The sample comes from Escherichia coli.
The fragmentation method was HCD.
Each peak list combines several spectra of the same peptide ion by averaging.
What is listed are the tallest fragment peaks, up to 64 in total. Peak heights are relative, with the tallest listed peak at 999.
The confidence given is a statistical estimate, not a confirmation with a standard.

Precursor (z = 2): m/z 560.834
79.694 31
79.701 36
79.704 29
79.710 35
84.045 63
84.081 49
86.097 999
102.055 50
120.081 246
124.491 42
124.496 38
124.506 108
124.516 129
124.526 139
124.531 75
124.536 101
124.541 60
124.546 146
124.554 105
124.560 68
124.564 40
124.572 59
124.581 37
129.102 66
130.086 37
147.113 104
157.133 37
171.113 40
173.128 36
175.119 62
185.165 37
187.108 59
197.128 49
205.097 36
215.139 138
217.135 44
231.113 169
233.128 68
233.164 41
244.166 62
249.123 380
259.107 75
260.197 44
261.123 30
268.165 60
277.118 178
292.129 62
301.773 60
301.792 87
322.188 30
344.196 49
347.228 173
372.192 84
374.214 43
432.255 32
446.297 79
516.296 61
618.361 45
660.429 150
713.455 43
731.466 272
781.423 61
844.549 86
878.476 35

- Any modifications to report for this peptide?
  No reportable modification.

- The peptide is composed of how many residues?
  Residues: 10.

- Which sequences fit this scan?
  EFIATLVSIK [firm, 99%]

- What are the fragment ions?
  {"y1+": 147.113, "y2+": 260.197, "y3+": 347.228, "y4+": 446.297, "y6+": 660.429, "y7+": 731.466, "y8+": 844.549, "b2+": 277.118, "y1-H2O+": 129.102, "y1-NH3+": 130.086, "y7-H2O+": 713.455, "b2-H2O+": 259.107, "b3-H2O+": 372.192, "a1+": 102.055, "a2+": 249.123, "VS internal": 187.108, "TL-H2O internal": 197.128, "TL internal": 215.139, "immonium E-H2O": 84.045, "immonium K-NH3": 84.081, "immonium L/I": 86.097, "immonium F": 120.081}

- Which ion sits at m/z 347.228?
  m/z 347.228 corresponds to y3+, i.e. the last 3 residues (SIK), charge 1+.